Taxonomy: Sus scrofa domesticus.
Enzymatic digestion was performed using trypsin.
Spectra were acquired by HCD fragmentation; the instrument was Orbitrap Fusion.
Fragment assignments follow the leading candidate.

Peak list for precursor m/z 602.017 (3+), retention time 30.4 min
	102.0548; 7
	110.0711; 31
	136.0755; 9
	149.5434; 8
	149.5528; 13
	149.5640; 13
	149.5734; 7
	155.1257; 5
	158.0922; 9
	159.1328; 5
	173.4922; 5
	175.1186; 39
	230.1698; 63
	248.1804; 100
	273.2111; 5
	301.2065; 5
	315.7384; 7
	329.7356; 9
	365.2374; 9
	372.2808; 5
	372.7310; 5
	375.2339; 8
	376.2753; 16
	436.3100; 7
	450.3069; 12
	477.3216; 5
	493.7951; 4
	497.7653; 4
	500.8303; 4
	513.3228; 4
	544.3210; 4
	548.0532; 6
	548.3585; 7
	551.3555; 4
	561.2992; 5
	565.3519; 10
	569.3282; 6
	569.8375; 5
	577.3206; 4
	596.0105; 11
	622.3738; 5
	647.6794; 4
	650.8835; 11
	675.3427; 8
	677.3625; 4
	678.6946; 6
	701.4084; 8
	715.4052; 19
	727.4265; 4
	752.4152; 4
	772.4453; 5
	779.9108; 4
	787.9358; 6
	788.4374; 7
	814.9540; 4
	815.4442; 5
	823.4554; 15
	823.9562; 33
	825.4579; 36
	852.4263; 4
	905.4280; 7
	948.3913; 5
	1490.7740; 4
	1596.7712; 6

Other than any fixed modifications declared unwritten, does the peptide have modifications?
Yes, the peptide bears a TMT 6/10/11-plex tag on the N-terminus and a TMT 6/10/11-plex tag on K2.

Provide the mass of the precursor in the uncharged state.
1803.029 Da, i.e. (m/z − 1.00728) × 3.

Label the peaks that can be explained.
immonium E 102.0548 | y1-NH3+ 158.0922 | y1+ 175.1186 | tag ion 230.1698 | a1+ 273.2111 | b1+ 301.2065 | b2++ 329.7356 | y3+ 375.2339 | b4++ 450.3069 | b5++ 500.8303 | y5+ 561.2992 | b6++ 565.3519 | precursor-H2O+++ 596.0105 | b7++ 622.3738 | b8++ 650.8835 | y6+ 675.3427 | b9++ 715.4052 | y11++ 752.4152 | y8+ 905.4280

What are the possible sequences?
(tmt)-AK(tmt)LQTENGELSR
Conf.: almost certain